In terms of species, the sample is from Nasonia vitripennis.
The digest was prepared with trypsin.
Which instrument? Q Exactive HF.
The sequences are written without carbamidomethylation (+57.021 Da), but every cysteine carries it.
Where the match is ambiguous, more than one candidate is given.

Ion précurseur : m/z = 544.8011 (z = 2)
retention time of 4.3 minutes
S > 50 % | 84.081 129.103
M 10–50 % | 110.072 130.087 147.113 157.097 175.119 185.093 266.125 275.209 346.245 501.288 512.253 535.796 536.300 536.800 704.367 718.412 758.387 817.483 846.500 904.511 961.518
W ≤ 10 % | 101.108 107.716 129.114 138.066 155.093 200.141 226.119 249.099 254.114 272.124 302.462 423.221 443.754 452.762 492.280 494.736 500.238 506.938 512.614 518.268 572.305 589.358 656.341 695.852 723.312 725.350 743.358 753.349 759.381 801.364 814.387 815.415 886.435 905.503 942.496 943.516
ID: SPSVEKDAKK (firm)
Error: +0.3 ppm | Cleavages seen: 8 of 9 | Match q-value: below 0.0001 | Order taken from the database: K6-D7
Assigned peaks: 147.113 [y1 +K], 275.209 [y2 +K], 346.245 [y3 +A], 718.412 [y6 +EKD], 817.483 [y7 +V], 904.511 [y8 +S], 452.762 [y8^2], 501.288 [y9^2 +P], 185.093 [b2 +SP], 272.124 [b3 +S], 500.238 [b5 +VE], 743.358 [b7 +KD], 814.387 [b8 +A], 942.496 [b9 +K], 129.103 [y1-18], 130.087 [y1-17], 443.754 [y8-18^2], 492.280 [y9-18^2], 254.114 [b3-18], 725.350 [b7-18], 157.097 [a2], 535.796 [prec-18^2], 84.081 [imm(K-17)], 101.108 [imm(K)], 536.300 [prec-18^2+i], 536.800 [prec-18^2+2i]